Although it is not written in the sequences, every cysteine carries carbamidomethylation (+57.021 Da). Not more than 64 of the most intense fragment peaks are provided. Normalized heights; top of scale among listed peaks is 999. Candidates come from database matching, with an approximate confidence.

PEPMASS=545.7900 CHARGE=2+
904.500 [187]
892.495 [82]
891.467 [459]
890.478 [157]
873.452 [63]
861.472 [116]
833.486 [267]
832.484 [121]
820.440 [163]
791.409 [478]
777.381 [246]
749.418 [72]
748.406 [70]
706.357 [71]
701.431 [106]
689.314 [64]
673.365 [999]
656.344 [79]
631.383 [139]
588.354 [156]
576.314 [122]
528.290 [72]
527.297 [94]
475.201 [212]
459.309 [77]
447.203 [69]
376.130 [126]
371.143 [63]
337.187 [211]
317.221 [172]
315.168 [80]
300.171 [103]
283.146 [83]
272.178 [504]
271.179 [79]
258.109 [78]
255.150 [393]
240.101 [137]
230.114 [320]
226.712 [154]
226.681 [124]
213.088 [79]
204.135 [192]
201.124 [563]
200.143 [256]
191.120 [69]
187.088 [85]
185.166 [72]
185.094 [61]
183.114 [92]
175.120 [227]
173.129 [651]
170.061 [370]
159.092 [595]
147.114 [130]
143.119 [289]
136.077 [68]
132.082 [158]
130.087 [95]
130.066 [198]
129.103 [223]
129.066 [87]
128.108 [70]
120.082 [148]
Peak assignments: 147.114 (y1 +K), 204.135 (y2 +G), 317.221 (y3 +L), 631.383 (y6 +TNV), 791.409 (y7 +C), 904.500 (y8 +L), 300.171 (b2 +WL), 129.103 (y1-H2O), 130.087 (y1-NH3), 272.178 (a2), 315.168 (TNV internal), 376.130 (CTN internal), 475.201 (CTNV internal), 159.092 (Imm-W)
Putative peptide: WLCTNVLGK
Posterior probability: 99%
PTMs: only the fixed ones; Theoretical neutral mass: 1089.5641 Da; Precursor error: +1.2 ppm; Share of listed intensity explained: 27%; Backbone bonds with an ion: 6 of 8; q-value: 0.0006; From protein: Death-associated protein kinase 1 (DAPK1, P53355); Location: 1039-1047; Organism: Homo sapiens

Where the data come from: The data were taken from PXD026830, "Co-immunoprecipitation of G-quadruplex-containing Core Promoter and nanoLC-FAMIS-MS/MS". Organism(s): Homo sapiens. The sample: strain: HEK293T; material: nuclear extract; extract: pull-down with biotinylated G4-containing core promoter DNA; treatment: vehicle (DMSO). The protein sample was treated with trypsin for digestion. The peptide ions were fragmented by HCD; the mass spectrometer was Orbitrap Exploris 480.